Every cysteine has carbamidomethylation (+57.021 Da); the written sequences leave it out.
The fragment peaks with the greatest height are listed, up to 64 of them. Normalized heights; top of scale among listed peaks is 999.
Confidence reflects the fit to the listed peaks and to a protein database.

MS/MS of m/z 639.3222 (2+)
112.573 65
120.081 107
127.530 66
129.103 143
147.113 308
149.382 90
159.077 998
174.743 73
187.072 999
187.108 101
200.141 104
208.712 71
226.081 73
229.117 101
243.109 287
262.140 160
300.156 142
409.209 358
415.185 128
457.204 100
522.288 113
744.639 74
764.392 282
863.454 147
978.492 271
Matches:
* DALDVNQIFDK | 0.99
PTMs: none; Molecular formula: C56H88N14O20; Mass error: -0.1 ppm; Explained intensity: 84%; Bond coverage: 8 of 10; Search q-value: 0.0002; Protein match: Leukotriene A-4 hydrolase homolog (SMACR_09169, A0A8S9A0X3); Position in protein: 529-539; Taxon: Sordaria macrospora; Precursor neutral mass: 1276.630 Da; Residues whose order the peaks leave open: D1-A2, N6-Q7
Annotated peaks: 120.081 -> imm. F | 129.103 -> y1-H2O+ | 147.113 -> y1+ | 159.077 -> a2+ | 187.072 -> b2+ | 229.117 -> internal LD | 243.109 -> internal NQ | 262.140 -> y2+ | 300.156 -> b3+ | 409.209 -> y3+ | 415.185 -> b4+ | 457.204 -> internal DVNQ | 522.288 -> y4+ | 764.392 -> y6+ | 978.492 -> y8+

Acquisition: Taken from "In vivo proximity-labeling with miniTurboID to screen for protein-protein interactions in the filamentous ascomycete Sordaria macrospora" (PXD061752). Organism: Sordaria macrospora. Cleavage enzyme: trypsin. Note that the instrument was Q Exactive HF. Processing: isotope clusters collapsed and converted to charge 1; other peaks left as measured.